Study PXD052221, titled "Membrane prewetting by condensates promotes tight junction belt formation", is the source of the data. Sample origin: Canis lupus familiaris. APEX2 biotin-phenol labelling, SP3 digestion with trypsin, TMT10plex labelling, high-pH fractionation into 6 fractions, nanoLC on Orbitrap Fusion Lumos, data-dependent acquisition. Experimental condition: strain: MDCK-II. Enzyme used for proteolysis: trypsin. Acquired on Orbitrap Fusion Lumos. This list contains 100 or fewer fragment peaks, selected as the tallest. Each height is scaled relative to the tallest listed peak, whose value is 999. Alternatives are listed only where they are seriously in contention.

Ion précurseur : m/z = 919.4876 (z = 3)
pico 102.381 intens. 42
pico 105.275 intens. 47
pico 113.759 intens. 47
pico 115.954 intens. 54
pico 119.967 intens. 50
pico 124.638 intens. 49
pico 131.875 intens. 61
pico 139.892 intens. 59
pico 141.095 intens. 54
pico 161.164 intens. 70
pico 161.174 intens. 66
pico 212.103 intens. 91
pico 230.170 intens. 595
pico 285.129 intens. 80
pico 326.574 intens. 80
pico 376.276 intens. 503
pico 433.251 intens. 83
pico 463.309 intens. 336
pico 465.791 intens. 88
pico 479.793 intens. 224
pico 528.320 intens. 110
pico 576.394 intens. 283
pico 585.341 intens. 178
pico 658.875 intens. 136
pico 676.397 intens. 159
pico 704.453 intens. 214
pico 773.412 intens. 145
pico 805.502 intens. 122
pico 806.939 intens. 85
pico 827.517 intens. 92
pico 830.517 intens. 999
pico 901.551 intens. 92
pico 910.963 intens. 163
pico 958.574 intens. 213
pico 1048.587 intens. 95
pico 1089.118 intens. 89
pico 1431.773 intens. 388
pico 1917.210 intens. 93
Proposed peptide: [+229.1629]-K[+229.1629]QDQPNFDNYENTQLSK[+229.1629]
Match confidence: secure, 99%
Mods: a TMT 6/10/11-plex tag on the N-terminus, a TMT 6/10/11-plex tag on K1 and a TMT 6/10/11-plex tag on K17 | Elemental formula: C112[13C]12H193N28[15N]3O39 | Mass error: +0.9 ppm | Matched intensity: 73% | Backbone bonds with an ion: 13 of 16 | Observed mass: 2755.441 Da
Matched peaks:
376.276: y1
463.309: y2
576.394: y3
704.453: y4
805.502: y5
1048.587: y7
830.517: b3
958.574: b4
479.793: b4++
528.320: b5++
585.341: b6++
658.875: b7++
1431.773: b8
773.412: b9++
212.103: int. PN
230.170: whole tag